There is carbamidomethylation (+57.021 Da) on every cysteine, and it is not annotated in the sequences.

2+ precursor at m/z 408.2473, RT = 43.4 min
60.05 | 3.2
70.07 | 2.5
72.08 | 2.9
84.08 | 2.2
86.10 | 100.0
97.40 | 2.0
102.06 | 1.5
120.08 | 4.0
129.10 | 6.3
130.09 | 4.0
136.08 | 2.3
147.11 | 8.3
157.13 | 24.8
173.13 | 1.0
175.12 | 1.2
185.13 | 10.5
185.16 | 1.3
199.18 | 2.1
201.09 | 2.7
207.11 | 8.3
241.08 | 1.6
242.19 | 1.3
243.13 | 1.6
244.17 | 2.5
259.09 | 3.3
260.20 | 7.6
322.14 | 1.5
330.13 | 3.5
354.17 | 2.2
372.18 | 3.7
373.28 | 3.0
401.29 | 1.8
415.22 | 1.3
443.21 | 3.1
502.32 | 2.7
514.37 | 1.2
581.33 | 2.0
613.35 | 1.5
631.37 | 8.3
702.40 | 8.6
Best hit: LAEELLK
Probability correct: 50%
Also possible: LAEELIK 50%
Leucine and isoleucine cannot be told apart here.
Neutral mass: 814.480 Da
Matched peaks (best match): 147.11 -> y1, 260.20 -> y2, 373.28 -> y3, 502.32 -> y4, 631.37 -> y5, 702.40 -> y6, 185.13 -> b2, 443.21 -> b4, 129.10 -> y1-H2O, 130.09 -> y1-NH3, 242.19 -> y2-H2O, 613.35 -> y5-H2O, 157.13 -> a2, 415.22 -> a4, 201.09 -> int AE, 241.08 -> int EE-H2O, 243.13 -> int EL, 259.09 -> int EE, 330.13 -> int AEE, 354.17 -> int EEL-H2O, 372.18 -> int EEL, 84.08 -> imm. K-NH3, 86.10 -> imm. L/I, 102.06 -> imm. E

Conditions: This one is from Porites lobata. Sample conditions: material: coral fragment; extract: host S9 post-mitochondrial protein fraction, tryptic digest. Enzyme: trypsin. The mass spectrometer used was Q Exactive, with HCD as the fragmentation method.